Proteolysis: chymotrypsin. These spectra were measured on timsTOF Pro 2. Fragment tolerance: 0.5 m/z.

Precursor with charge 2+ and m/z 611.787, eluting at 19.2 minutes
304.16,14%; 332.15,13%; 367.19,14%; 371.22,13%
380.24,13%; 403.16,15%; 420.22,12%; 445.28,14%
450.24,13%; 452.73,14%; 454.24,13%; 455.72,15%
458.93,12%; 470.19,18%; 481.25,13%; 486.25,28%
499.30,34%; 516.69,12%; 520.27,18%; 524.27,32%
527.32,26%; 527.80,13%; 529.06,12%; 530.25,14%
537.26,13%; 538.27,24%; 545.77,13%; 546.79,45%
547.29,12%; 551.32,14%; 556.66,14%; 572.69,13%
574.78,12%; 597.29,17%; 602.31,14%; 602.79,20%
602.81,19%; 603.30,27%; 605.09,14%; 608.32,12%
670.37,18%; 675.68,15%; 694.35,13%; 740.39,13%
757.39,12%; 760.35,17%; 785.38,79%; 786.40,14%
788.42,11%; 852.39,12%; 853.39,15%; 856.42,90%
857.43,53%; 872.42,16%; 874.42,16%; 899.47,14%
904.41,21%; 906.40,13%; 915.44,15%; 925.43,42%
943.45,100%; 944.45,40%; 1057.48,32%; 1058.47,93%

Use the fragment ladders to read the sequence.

For precursor m/z 611.787 and charge 2+: neutral mass 1221.559 Da.

b ions, from the N-terminus, starting at a proton (1.007):
b? 371.22: +370.21 = residues not identified by this step
b? 527.32: +156.10 = R
b? 785.38: +258.06 = a mass that would fit E + E
b? 856.42: +71.04 = A
b? 943.45: +87.03 = S
b? 1057.48: +114.03 = N
The whole peptide (MH+ - H2O) lies 147.08 above the last b ion, matching F

These singly charged ions give only part of the sequence: [370.21]R[258.06]ASNF.

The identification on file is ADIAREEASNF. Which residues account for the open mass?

- ADIA: calculated 370.185, observed 370.21
- EE: calculated 258.085, observed 258.06
Total: 1221.563 Da calculated, 1221.559 Da from the precursor.

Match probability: 0.99
Ion assignments:
mz,ion
367.19,y3
371.22,b4
420.22,y4-H2O
527.32,b5
602.79,parent-H2O 2+
785.38,b7
786.40,b7 iso1
852.39,y7
856.42,b8
857.43,b8 iso1
906.40,y8-NH3
925.43,b9-H2O
943.45,b9
944.45,b9 iso1
1057.48,b10